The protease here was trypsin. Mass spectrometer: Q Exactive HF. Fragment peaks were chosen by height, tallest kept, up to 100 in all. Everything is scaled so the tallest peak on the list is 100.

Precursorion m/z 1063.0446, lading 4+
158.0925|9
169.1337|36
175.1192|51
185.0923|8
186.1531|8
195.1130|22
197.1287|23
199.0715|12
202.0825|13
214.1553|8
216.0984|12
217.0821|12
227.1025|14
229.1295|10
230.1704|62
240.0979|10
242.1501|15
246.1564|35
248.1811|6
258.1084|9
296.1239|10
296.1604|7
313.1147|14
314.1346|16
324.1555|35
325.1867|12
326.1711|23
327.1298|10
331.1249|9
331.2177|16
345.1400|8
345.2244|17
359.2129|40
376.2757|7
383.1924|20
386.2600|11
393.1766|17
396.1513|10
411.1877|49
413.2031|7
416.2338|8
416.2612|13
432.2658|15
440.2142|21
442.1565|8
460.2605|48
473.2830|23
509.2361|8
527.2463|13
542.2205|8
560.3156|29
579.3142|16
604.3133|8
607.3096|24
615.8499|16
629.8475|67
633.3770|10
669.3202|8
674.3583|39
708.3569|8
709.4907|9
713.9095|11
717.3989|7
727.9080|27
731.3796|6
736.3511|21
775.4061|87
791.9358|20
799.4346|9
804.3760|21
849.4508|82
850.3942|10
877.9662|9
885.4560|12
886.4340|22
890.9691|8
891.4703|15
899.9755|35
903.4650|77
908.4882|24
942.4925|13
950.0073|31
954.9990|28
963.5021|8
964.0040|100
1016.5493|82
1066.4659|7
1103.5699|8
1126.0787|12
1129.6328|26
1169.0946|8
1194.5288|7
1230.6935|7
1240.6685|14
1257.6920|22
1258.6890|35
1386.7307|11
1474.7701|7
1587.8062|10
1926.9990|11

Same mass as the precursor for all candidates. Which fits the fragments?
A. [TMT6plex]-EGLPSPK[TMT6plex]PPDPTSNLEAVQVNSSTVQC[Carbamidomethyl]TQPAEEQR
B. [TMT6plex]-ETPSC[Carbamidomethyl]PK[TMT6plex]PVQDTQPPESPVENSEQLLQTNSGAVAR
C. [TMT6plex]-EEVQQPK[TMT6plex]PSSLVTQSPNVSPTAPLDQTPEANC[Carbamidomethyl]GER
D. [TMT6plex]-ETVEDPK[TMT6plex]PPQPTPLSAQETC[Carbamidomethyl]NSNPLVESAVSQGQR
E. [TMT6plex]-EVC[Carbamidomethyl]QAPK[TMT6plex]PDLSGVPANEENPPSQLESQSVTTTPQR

Selected: B, [TMT6plex]-ETPSC[Carbamidomethyl]PK[TMT6plex]PVQDTQPPESPVENSEQLLQTNSGAVAR.

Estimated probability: 0.99
Marked peaks: {"158.0925": "y_1-NH3", "169.1337": "internal-PV-CO", "175.1192": "y_1", "185.0923": "internal-PS", "195.1130": "internal-PP", "197.1287": "internal-PV", "199.0715": "internal-DT-H2O", "202.0825": "internal-NS", "214.1553": "internal-QL-CO", "216.0984": "internal-TN", "217.0821": "internal-DT", "227.1025": "internal-PE", "229.1295": "y_2-NH3", "230.1704": "whole tag", "240.0979": "internal-EQ-H2O", "242.1501": "internal-QL", "246.1564": "y_2", "258.1084": "internal-EQ", "296.1239": "internal-PES-H2O", "313.1147": "internal-ENS-H2O", "314.1346": "internal-PES", "324.1555": "internal-PPE", "325.1867": "internal-PVQ", "326.1711": "internal-PVE", "327.1298": "internal-QDT-H2O", "331.1249": "internal-ENS", "331.2177": "a_1", "345.1400": "internal-QDT", "345.2244": "y_3", "359.2129": "b_1", "411.1877": "internal-PPES", "413.2031": "internal-ESPV", "416.2612": "y_4", "432.2658": "a_2", "440.2142": "internal-PVQD", "460.2605": "b_2", "473.2830": "y_5", "527.2463": "internal-PVENS", "560.3156": "y_6", "607.3096": "internal-PPESPV", "629.8475": "b_7 2+", "669.3202": "internal-PVQDTQ", "674.3583": "y_7", "727.9080": "b_9 2+", "775.4061": "y_8", "791.9358": "b_10 2+", "799.4346": "internal-PSC[Carbamidomethyl]PK[TMT6plex]", "804.3760": "b_5", "849.4508": "b_11 2+", "885.4560": "y_9-H2O", "886.4340": "y_9-NH3", "890.9691": "b_12-H2O 2+", "891.4703": "b_12-H2O 2+ 13C", "899.9755": "b_12 2+", "903.4650": "y_9", "954.9990": "b_13-H2O 2+", "964.0040": "b_13 2+", "1016.5493": "y_10", "1129.6328": "y_11", "1169.0946": "b_17 2+", "1230.6935": "a_7", "1240.6685": "b_7-H2O", "1257.6920": "y_12", "1258.6890": "b_7", "1386.7307": "y_13", "1587.8062": "y_15", "1926.9990": "b_13"}